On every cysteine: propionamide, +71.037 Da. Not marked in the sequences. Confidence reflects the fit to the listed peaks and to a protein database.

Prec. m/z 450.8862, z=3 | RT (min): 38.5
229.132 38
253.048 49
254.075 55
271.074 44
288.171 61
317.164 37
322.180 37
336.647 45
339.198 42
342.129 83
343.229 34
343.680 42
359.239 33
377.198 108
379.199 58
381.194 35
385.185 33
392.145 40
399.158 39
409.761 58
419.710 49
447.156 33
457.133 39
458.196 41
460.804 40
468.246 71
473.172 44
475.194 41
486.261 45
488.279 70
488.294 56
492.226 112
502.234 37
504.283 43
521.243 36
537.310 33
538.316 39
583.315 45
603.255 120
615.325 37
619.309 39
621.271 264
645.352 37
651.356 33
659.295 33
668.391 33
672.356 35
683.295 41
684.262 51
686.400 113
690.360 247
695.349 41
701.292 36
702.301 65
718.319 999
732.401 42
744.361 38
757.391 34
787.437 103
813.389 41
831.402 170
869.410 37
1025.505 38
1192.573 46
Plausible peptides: {"FEDKLPEDMAR": "99%"}
Modifications: none; Elemental formula: C58H91N15O20S; Calculated monoisotopic mass: 1349.6286 Da; Precursor error: +6.1 ppm; Backbone bonds with an ion: 6 of 10; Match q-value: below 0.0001; Protein: Serine/threonine-protein kinase MRCK beta (CDC42BPB, Q9Y5S2); Protein's organism: Homo sapiens; Measured neutral mass: 1349.637 Da
Assignments:
y6: 718.319
y5: 621.271
y7: 831.402
y5-H2O: 603.255
y4: 492.226
y3: 377.198
int. PED: 342.129
int. PEDM: 473.172
y7-H2O: 813.389
y4-NH3: 475.194
b3: 392.145
y2-NH3: 229.132
b4-H2O: 502.234
b5++: 317.164
b5-H2O: 615.325
y6-NH3: 701.292
int. EDMA: 447.156

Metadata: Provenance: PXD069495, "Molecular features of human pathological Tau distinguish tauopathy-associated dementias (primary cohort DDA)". Source species: Homo sapiens. Sample details: material: cerebral cortex; clinical group: Alzheimer disease; extract: sarkosyl-insoluble fraction. Protein digestion was performed with trypsin. Measurements were performed with timsTOF Pro as the instrument.